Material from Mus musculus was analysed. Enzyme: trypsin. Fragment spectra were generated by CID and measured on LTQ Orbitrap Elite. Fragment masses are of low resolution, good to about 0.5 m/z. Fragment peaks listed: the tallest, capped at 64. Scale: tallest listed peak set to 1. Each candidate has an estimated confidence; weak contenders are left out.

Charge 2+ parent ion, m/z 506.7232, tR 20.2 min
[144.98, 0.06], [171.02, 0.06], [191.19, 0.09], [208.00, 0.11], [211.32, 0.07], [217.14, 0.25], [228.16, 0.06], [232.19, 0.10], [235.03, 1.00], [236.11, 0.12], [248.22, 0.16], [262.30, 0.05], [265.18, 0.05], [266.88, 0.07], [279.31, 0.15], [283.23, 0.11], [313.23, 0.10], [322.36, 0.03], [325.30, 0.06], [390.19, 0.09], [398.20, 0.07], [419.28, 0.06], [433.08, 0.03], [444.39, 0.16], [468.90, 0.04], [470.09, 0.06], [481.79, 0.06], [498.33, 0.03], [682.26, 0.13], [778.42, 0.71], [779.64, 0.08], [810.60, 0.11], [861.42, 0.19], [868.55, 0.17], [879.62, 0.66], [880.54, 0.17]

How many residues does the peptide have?
9 residues in total.

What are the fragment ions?
| m/z | ion |
|---|---|
| 144.98 | b2 |
| 217.14 | y2-H2O |
| 232.19 | b3 |
| 235.03 | y2 |
| 313.23 | b4-H2O |
| 398.20 | y3 |
| 682.26 | y5 |
| 778.42 | b7 |
| 861.42 | b8-H2O |
| 868.55 | y7 |
| 879.62 | b8 |
| 880.54 | b8 iso1 |

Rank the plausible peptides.
SGSVHFYTD (confidence 99%)

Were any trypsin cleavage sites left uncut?
None present.

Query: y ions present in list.
y2, y3, y5 and y7.

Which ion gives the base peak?
The identity of the m/z 235.03 peak is y2: the last 2 residues (TD), charge 1+.